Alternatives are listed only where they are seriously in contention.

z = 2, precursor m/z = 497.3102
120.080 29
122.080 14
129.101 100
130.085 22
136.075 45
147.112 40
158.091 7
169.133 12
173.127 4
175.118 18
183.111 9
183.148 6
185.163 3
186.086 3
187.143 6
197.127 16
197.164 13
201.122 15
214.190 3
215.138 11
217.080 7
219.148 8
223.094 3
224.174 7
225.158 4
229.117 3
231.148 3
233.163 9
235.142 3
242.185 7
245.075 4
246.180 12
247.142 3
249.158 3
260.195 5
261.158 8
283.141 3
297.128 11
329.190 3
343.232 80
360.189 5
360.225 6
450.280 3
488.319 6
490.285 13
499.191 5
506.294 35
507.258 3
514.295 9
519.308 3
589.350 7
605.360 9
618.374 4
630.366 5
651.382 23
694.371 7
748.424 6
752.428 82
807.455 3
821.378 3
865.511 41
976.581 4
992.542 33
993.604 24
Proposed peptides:
- KLFVYPVK [very strong]
Modified residues: none
Monoisotopic mass: 992.6059 Da
Mass error: -0.0 ppm
Share of listed intensity explained: 71%
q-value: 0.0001
Fragment annotation:
120.080 29 imm F
122.080 14 ?
129.101 100 y1-H2O
130.085 22 y1-NH3
136.075 45 imm Y
147.112 40 y1
158.091 7 ?
169.133 12 int PV-CO
173.127 4 ?
175.118 18 ?
183.111 9 ?
183.148 6 ?
185.163 3 ?
186.086 3 ?
187.143 6 ?
197.127 16 int PV
197.164 13 ?
201.122 15 ?
214.190 3 a2
215.138 11 ?
217.080 7 ?
219.148 8 int FV-CO
223.094 3 ?
224.174 7 b2-H2O
225.158 4 b2-NH3
229.117 3 ?
231.148 3 ?
233.163 9 int LF-CO
235.142 3 ?
242.185 7 b2
245.075 4 ?
246.180 12 y2
247.142 3 int FV
249.158 3 ?
260.195 5 ?
261.158 8 int LF
283.141 3 ?
297.128 11 ?
329.190 3 ?
343.232 80 y3
360.189 5 int VYP
360.225 6 int LFV
450.280 3 ?
488.319 6 b4
490.285 13 ?
499.191 5 ?
506.294 35 y4
507.258 3 int FVYP
514.295 9 ?
519.308 3 ?
589.350 7 ?
605.360 9 y5
618.374 4 ?
630.366 5 ?
651.382 23 b5
694.371 7 ?
748.424 6 ?
752.428 82 y6
807.455 3 ?
821.378 3 ?
865.511 41 y7
976.581 4 ?
992.542 33 ?
993.604 24 precursor

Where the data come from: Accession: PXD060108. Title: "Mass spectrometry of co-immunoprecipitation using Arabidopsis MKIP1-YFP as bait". This sample is of Arabidopsis thaliana origin. Recorded for this sample: strain: Col-0; extract: anti-YFP co-immunoprecipitate. Digest: trypsin. The peptides were measured on Q Exactive. Fragments with a clear isotope pattern were recalculated as singly charged ions.